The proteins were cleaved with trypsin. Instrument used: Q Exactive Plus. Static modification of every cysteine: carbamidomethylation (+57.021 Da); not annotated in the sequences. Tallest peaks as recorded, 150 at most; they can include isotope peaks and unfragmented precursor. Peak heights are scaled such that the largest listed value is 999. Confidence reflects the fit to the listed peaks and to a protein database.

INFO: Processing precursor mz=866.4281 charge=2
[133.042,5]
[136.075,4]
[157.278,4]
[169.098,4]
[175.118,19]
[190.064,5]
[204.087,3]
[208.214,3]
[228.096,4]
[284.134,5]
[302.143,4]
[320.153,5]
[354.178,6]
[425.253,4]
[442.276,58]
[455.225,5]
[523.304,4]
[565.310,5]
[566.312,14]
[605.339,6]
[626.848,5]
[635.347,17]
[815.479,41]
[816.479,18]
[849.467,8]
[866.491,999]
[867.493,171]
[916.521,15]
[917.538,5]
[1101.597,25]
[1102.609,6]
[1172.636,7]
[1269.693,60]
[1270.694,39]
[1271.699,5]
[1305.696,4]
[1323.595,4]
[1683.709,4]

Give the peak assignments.
175.118 = y1 | 442.276 = y4 | 605.339 = y5 | 815.479 = y7 | 916.521 = y8 | 1101.597 = y10 | 1172.636 = y11 | 1269.693 = y12 | 635.347 = y12²⁺ | 425.253 = y4-NH3 | 228.096 = b3-H2O | 169.098 = int. PA | 354.178 = int. PAGQ | 455.225 = int. PAGQT | 133.042 = immonium C(cam) | 136.075 = immonium Y | 816.479 = y7 M+1 | 1102.609 = y10 M+1 | 1270.694 = y12 M+1 | 1271.699 = y12 M+2

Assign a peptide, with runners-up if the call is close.
GSTGCPAGQTPLYPAVR (confidence 0.99)

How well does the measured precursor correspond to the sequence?
Computed m/z 866.4278, giving +0.4 ppm error.

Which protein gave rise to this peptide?
Uncharacterized protein (TGGT1_286600, S7UP66), residues 121 to 137.

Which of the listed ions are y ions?
y1, y4, y5, y7, y8, y10, y11 and y12.

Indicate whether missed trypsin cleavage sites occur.
None were missed.